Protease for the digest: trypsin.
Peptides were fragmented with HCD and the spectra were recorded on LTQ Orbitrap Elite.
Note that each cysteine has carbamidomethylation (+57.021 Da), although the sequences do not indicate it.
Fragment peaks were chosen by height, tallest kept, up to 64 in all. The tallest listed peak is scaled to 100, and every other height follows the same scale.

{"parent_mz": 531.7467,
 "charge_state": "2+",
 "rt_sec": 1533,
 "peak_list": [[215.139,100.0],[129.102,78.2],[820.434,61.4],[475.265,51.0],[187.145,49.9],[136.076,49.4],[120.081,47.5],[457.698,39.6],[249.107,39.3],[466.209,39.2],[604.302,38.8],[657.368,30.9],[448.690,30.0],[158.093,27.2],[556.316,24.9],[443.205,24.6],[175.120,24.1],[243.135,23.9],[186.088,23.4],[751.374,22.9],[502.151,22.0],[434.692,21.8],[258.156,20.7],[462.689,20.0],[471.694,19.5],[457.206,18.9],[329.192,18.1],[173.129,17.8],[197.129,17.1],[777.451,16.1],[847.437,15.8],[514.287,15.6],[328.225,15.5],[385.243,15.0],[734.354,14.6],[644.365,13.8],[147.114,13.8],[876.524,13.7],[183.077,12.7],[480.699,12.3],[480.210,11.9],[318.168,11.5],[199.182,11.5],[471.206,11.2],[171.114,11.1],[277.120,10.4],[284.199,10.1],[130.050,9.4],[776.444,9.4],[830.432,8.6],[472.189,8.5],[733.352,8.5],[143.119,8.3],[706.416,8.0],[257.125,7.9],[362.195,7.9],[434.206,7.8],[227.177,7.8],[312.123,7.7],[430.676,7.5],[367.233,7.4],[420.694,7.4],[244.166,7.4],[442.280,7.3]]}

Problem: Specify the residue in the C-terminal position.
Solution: R = arginine.

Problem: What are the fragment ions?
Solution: [(175.120, "y(1) +R"), (475.265, "y(4) +SNV"), (604.302, "y(5) +E"), (751.374, "y(6) +F"), (183.077, "b(2) +[-17.0265]-QA"), (312.123, "b(3) +E"), (158.093, "y(1)-NH3"), (733.352, "y(6)-H2O"), (734.354, "y(6)-NH3"), (120.081, "immonium F")]

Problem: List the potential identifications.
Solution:
1) [-17.0265]-QAEFESNVR 0.98